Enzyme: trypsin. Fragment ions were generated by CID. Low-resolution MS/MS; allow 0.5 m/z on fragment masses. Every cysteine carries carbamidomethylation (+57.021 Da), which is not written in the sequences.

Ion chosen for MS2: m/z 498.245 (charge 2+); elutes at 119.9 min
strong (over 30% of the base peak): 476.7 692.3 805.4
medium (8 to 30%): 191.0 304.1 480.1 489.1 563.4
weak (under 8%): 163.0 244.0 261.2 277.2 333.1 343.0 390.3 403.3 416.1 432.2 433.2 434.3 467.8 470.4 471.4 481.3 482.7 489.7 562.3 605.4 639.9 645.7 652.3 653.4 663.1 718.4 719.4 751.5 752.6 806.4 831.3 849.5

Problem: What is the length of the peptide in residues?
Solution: Residues: 7.

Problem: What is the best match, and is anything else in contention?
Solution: (carb)-FLEETWK (85%); anything else (15%)

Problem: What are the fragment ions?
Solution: 163.0 = a1, 191.0 = b1, 304.1 = b2, 333.1 = y2, 403.3 = y6^2, 433.2 = b3, 434.3 = y3, 489.1 = precursor-H2O^2, 562.3 = b4, 563.4 = y4, 692.3 = y5, 805.4 = y6, 806.4 = y6+i, 831.3 = b6-H2O, 849.5 = b6

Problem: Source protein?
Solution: Valine--tRNA ligase (valS, Q05873), residues 116 to 122.